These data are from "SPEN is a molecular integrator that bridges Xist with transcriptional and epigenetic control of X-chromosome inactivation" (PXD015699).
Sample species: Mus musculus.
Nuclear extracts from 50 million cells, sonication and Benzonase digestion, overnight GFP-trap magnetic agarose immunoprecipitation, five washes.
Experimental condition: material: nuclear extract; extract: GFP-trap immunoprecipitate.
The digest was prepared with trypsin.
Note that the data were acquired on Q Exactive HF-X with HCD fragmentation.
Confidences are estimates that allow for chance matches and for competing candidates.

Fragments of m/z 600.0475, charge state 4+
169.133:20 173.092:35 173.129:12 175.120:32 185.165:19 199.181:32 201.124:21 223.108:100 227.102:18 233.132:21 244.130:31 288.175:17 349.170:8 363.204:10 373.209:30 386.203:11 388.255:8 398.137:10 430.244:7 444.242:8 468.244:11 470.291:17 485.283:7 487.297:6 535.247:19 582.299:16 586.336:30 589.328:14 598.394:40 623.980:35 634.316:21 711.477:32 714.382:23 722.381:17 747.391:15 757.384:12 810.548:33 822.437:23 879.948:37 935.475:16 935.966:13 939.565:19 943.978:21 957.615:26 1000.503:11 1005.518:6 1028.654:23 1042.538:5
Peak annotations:
175.120 y1 +R
288.175 y4++ +LMR
589.328 y9++
722.381 y11++ +EH
822.437 y13++ +SL
879.948 y14++ +D
943.978 y15++ +Q
398.137 b3 +SYM(+15.99)
935.475 y15-NH3++
223.108 a2
Possible sequences:
#1 SYM(+15.99)LQDSLEHVQLFDLMRR, 0.90
Modified residues: oxidation on M3
Chemical formula: C104H165N29O32S2
Calculated monoisotopic mass: 2396.1617 Da
Cleavages seen: 8 of 18
From protein: Dual specificity protein kinase CLK3 (Clk3, O35492)
Location: 433-451
Stretches of unproven order: S1-M3, S7-L8, E9-H10, V11-D15, L16-R18
Probable co-eluting peptide: TAAFVLPILQK (2+, m/z 600.87): b2 173.092, b3 244.130, y3 388.255, y5 598.394, y6 711.477, y7 810.548, y8 957.615, y9 1028.654